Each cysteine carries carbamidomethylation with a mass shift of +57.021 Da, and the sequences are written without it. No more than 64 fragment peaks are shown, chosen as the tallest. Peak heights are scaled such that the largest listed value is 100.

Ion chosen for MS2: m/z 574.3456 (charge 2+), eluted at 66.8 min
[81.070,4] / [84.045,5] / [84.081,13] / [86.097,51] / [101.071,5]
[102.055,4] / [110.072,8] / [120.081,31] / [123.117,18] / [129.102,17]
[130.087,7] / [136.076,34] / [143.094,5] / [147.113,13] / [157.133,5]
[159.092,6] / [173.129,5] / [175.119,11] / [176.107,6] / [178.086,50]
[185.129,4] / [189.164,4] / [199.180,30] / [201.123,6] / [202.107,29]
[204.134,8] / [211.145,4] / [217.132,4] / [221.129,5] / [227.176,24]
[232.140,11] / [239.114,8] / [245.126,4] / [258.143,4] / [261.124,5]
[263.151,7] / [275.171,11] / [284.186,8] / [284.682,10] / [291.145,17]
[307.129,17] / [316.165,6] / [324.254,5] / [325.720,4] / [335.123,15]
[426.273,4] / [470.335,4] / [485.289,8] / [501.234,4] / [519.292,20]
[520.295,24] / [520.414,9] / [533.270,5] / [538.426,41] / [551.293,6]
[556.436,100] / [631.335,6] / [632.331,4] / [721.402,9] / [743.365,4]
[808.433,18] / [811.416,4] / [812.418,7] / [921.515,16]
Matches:
* ILLSGIYNVR	confident
Theoretical neutral mass: 1146.6761 Da
Precursor error: +0.5 ppm
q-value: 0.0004
From protein: PH domain leucine-rich repeat-containing protein phosphatase 2 (Phlpp2, Q8BXA7)
Species: Mus musculus
Observed mass: 1146.677 Da
Identified fragments: 86.097 -> imm. L/I, 136.076 -> imm. Y, 199.180 -> a2, 227.176 -> b2, 808.433 -> y7, 921.515 -> y8, 175.119 -> y1, 721.402 -> y6, 551.293 -> y4, 258.143 -> internal-LSG

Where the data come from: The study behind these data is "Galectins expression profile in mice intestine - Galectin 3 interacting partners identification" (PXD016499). Taxon: Mus musculus. Peptides were generated by digestion with trypsin. Fragmentation type: HCD.